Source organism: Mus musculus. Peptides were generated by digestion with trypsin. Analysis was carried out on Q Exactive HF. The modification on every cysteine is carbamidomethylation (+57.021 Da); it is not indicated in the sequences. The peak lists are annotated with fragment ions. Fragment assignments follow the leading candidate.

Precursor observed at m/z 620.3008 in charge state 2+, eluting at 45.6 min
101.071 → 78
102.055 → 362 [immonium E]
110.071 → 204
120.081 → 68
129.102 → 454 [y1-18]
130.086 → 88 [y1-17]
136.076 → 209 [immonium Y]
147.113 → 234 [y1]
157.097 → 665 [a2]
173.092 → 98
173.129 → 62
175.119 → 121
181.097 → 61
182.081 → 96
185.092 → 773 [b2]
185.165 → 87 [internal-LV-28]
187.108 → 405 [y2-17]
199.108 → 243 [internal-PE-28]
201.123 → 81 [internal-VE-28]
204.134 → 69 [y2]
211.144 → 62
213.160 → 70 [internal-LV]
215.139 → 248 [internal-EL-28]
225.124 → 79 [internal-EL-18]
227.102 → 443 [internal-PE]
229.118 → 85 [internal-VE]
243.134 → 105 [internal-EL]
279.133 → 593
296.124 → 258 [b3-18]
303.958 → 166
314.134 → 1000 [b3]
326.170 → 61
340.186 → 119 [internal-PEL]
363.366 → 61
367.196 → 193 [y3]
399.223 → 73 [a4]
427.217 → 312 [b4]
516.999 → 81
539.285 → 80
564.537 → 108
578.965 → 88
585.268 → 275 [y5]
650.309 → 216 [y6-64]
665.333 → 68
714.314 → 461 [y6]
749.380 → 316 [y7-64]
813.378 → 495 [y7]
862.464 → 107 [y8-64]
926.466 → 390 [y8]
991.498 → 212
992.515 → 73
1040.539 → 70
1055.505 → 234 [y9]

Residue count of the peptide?
Its length is 11 residues.

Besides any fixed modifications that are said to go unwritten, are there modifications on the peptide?
Yes: oxidation on M8.

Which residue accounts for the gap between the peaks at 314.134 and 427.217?
Observed 113.083, residue mass 113.084, matched to leucine or isoleucine (L/I).

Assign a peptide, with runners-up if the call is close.
- SPELVEAM[+15.9949]YGK, probability 99%